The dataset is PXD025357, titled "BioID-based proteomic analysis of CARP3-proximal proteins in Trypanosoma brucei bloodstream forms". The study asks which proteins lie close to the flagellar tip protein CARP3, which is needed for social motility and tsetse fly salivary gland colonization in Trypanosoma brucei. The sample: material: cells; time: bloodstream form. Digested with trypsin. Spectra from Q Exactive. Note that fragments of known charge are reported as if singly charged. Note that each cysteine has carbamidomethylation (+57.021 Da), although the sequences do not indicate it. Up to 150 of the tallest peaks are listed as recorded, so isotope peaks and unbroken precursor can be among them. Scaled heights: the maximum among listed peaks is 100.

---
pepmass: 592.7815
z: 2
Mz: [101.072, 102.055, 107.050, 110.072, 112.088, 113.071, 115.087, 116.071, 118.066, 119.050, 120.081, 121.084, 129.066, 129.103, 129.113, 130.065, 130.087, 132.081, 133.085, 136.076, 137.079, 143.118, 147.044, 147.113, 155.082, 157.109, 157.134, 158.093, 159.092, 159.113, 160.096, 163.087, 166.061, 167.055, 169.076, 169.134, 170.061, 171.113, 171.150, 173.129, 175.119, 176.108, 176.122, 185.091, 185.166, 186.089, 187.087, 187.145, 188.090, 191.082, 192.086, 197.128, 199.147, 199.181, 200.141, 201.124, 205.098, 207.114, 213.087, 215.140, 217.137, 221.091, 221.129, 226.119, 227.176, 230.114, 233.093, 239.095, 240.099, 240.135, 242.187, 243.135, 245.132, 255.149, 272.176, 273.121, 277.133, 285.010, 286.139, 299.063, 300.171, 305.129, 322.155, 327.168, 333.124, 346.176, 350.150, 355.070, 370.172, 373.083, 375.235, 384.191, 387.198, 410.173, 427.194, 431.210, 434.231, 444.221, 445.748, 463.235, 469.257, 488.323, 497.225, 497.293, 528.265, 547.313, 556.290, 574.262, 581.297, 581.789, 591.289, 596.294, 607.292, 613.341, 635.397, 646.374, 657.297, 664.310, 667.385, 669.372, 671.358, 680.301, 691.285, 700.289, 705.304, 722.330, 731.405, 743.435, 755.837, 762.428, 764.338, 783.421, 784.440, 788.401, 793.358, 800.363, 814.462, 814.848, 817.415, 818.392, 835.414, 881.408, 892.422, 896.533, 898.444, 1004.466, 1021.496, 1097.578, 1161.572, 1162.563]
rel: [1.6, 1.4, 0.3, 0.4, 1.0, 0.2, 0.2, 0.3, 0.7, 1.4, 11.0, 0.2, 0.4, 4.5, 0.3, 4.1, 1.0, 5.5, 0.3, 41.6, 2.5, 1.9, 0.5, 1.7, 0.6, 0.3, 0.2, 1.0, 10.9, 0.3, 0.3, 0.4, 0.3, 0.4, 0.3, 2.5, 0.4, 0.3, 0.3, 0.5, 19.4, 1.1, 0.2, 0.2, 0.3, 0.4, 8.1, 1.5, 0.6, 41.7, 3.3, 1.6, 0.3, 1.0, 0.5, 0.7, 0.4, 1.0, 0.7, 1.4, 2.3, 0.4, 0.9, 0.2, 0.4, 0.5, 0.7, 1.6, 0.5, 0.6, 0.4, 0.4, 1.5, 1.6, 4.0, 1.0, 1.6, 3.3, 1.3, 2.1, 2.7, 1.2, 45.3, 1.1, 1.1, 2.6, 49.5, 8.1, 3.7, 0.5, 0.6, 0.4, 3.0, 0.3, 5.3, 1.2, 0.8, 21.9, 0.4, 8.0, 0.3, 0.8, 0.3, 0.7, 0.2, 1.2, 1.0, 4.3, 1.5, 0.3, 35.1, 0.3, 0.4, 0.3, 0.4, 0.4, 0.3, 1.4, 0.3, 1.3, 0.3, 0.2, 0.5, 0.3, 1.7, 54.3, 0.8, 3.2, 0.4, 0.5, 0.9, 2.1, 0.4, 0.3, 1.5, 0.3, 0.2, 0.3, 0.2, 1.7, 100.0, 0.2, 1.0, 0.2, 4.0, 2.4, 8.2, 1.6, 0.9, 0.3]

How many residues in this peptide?
Its length is 9 residues.

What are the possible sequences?
* YWLMFGPDR [99%]

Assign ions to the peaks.
112.088 is Imm-R-NH3, 120.081 is Imm-F, 121.084 is Imm-F M+1, 129.113 is Imm-R, 136.076 is Imm-Y, 137.079 is Imm-Y M+1, 155.082 is internal GP, 157.109 is y1-H2O, 158.093 is y1-NH3, 159.092 is Imm-W, 160.096 is Imm-W M+1, 175.119 is y1, 176.122 is y1 M+1, 185.091 is internal PD-CO, 205.098 is internal FG, 213.087 is internal PD, 217.137 is internal LM-CO, 245.132 is internal LM, 272.176 is internal WL-CO, 273.121 is y2-NH3, 300.171 is internal WL, 322.155 is a2, 350.150 is b2, 370.172 is y3-NH3, 387.198 is y3, 427.194 is y4-NH3, 431.210 is internal WLM, 444.221 is y4, 463.235 is b3, 574.262 is y5-NH3, 705.304 is y6-NH3, 722.330 is y6, 818.392 is y7-NH3, 835.414 is y7, 1004.466 is y8-NH3, 1021.496 is y8